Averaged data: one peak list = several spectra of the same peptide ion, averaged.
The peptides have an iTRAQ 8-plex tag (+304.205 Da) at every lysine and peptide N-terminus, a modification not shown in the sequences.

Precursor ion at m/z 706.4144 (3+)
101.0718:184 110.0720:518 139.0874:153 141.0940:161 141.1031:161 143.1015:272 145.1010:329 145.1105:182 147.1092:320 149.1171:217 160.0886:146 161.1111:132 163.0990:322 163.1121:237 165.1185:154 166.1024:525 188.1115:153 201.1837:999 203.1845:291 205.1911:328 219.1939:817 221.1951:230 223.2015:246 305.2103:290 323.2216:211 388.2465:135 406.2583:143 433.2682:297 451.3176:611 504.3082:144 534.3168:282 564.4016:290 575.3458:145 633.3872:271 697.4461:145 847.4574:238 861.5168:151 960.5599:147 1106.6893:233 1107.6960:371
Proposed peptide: QAASGQLQQSHLLK, probability 99%
Modified residues: only the fixed ones
Monoisotopic mass: 2116.2214 Da
Explained intensity: 24%
Cleavages seen: 6 of 13
Protein: Large ribosomal subunit protein uL29 (rpmC, P0A7M6)
Location: 31-44
Organism: Escherichia coli
Ion assignments: y(1) at 451.3176, immonium H at 110.0720, b(1) at 433.2682, y(2) at 564.4016, tag ion at 305.2103, b(6) at 847.4574, immonium Q at 101.0718, b(3) at 575.3458, b(2) at 504.3082

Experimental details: The sample was sourced from Escherichia coli. Fragmentation type: HCD.